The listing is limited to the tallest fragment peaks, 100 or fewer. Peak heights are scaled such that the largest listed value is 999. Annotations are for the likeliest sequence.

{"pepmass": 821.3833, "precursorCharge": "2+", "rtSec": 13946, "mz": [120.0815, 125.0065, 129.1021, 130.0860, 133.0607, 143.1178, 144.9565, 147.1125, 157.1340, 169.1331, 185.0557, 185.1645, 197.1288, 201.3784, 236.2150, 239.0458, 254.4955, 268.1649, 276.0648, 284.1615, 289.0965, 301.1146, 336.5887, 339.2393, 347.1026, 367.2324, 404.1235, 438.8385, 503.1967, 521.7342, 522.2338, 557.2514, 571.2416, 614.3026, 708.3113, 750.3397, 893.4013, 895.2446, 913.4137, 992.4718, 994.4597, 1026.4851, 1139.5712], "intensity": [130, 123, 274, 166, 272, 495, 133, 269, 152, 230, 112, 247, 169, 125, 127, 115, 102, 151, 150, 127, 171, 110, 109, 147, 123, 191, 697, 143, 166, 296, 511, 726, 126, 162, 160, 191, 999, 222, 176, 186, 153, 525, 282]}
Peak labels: 404.1235: b_4, 1026.4851: y_9, 1139.5712: y_10, 129.1021: y_1-H2O, 147.1125: y_1, 750.3397: y_7, 913.4137: y_8, 289.0965: int C(cam)AG, 503.1967: b_5, 130.0860: y_1-NH3, 276.0648: b_2, 347.1026: b_3
What it could be:
#1 DC(cam)AGVILYC(cam)AEAATK (99%)
Mods: carbamidomethylation on C2 and carbamidomethylation on C9; Formula: C69H112N18O24S2; Theoretical neutral mass: 1640.7538 Da; Error: -1.1 ppm; Explained intensity: 31%; Backbone bonds with an ion: 8 of 14; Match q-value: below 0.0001; Protein: Isovaleryl-CoA dehydrogenase, mitochondrial (TRIADDRAFT_27663, B3S1J5); Location: 355-369
Apparently also in the isolation window: GIPVSGC(cam)LGDQQAALVGQC(cam)C(cam)LQK (3+), giving 268.1649: b_3, 367.2324: b_4, 708.3113: y_5, 893.4013: y_7, 992.4718: y_8

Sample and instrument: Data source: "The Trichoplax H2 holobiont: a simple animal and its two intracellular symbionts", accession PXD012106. Sample source (organism): Trichoplax sp. H2. Sample conditions: material: whole animals. Proteolysis: trypsin. Spectra were acquired by HCD fragmentation; the instrument was Q Exactive.